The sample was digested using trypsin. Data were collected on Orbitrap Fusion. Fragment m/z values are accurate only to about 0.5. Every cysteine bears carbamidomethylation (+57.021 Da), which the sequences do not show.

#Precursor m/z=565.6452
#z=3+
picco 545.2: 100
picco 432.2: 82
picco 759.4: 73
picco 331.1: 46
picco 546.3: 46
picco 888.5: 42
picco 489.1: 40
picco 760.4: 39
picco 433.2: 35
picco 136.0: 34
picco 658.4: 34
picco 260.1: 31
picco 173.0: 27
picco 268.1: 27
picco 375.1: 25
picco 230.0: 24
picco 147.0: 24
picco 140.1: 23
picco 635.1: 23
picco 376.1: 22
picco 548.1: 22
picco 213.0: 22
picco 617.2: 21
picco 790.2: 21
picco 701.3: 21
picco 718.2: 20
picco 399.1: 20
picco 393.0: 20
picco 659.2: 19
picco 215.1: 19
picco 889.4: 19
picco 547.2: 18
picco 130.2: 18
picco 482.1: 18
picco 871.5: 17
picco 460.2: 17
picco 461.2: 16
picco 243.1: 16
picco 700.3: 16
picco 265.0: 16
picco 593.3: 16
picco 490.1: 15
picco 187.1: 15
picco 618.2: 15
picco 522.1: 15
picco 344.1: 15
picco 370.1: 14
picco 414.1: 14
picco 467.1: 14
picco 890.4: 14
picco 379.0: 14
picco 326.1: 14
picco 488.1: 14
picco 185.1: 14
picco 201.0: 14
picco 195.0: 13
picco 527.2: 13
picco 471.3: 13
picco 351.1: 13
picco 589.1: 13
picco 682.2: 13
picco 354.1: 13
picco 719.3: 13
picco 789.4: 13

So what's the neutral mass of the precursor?
First m/z − 1.00728, then × 3: 1693.914 Da.

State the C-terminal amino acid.
Lysine, i.e. K.

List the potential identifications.
QTYLETAETLLTALK (confidence 0.99)

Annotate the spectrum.
147.0 -> y1 | 260.1 -> y2 | 331.1 -> y3 | 432.2 -> y4 | 545.2 -> y5 | 658.4 -> y6 | 759.4 -> y7 | 888.5 -> y8 | 230.0 -> b2 | 393.0 -> b3 | 635.1 -> b5 | 243.1 -> y2-NH3 | 213.0 -> b2-NH3 | 375.1 -> b3-H2O | 488.1 -> b4-H2O | 617.2 -> b5-H2O | 718.2 -> b6-H2O or b13 2+ | 136.0 -> imm(Y) | 546.3 -> y5 M+1 | 760.4 -> y7 M+1 | 889.4 -> y8 M+1

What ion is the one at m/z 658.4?
mz=658.4; ion=y6; description=the last 6 residues (LLTALK), charge 1+

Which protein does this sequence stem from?
NAD-dependent epimerase/dehydratase (Tery_4900, Q10VA0), residues 81 to 95.

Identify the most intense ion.
Ion y5 is the peak at m/z 545.2: the last 5 residues (LTALK), charge 1+.